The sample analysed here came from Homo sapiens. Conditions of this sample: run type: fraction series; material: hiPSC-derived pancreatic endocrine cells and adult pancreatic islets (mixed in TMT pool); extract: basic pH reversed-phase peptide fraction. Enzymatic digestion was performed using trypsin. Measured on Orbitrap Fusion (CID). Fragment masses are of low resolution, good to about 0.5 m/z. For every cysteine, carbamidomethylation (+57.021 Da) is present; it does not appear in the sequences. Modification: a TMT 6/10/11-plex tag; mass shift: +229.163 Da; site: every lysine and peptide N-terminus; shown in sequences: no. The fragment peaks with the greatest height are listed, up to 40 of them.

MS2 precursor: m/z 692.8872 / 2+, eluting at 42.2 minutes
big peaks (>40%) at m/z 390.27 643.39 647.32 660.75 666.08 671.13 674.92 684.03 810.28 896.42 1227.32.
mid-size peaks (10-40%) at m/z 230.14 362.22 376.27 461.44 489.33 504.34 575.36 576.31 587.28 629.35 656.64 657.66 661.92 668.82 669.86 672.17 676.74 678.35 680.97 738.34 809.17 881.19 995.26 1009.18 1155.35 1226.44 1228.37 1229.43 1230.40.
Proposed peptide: CVSAYAGAK, probability 0.99
Formula: C55[13C]8H103N13[15N]2O17S; Monoisotopic mass: 1383.7586 Da; Bond coverage: 7 of 8; Organism: Homo sapiens; Neutral mass: 1383.760 Da
Identified fragments: 684.03 precursor-H2O(2+), 896.42 y7, 647.32 b4, 810.28 b5, 390.27 b1, 738.34 y5, 575.36 y4, 504.34 y3, 489.33 b2, 995.26 y8, 376.27 y1, 881.19 b6, 809.17 y6, 362.22 a1, 629.35 b4-H2O, 461.44 a2